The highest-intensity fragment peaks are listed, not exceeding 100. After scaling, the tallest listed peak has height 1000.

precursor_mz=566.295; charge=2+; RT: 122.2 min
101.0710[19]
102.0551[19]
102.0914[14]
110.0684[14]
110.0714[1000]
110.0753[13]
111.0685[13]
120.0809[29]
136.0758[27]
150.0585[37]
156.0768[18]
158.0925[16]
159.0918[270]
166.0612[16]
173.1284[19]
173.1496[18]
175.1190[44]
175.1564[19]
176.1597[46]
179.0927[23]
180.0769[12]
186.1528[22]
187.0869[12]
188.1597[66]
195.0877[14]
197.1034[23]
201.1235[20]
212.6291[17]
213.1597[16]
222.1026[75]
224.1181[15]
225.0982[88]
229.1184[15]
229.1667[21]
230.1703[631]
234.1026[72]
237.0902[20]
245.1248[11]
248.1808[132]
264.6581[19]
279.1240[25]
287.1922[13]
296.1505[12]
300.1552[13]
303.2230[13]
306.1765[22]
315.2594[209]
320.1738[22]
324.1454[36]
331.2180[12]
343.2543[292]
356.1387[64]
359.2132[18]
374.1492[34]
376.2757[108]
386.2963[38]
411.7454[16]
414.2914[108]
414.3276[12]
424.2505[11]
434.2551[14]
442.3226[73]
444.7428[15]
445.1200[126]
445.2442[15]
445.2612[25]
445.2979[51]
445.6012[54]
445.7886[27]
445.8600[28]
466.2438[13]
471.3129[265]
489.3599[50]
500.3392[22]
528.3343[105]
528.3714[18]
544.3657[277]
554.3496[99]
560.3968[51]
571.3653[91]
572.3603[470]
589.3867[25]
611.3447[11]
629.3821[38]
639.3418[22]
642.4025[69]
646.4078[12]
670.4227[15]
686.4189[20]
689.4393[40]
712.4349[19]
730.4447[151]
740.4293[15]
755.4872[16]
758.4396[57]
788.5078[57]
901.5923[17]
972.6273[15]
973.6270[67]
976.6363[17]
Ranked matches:
#1 (tmt)-LAGTWHSM, probability 0.99
Mods: a TMT 6/10/11-plex tag on the N-terminus | Share of listed intensity explained: 63% | Source protein: Glycodelin (PAEP, P09466) | Species: Homo sapiens | Precursor neutral mass: 1130.575 Da | Order taken from the database: none
Matched peaks: 110.07 (H immonium); 230.17 (cleaved tag); 572.36 (b4); 343.25 (b1); 544.37 (a4); 159.09 (W immonium); 471.31 (b3); 315.26 (a1); 730.44 (a5); 414.29 (b2); 554.35 (b4-H2O); 225.10 (int(HS)); 356.14 (y3-H2O); 758.44 (b5); 386.30 (a2); 150.06 (y1); 324.15 (int(WH)); 374.15 (y3); 197.10 (int(HS-CO)); 237.09 (y2); 740.43 (b5-H2O); 296.15 (int(WH-CO))

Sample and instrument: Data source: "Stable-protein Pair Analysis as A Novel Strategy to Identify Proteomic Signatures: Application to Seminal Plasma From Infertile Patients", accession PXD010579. Material from Homo sapiens was analysed. The sample: material: seminal plasma. The proteins underwent trypsin digestion. Measured on LTQ Orbitrap Velos (HCD).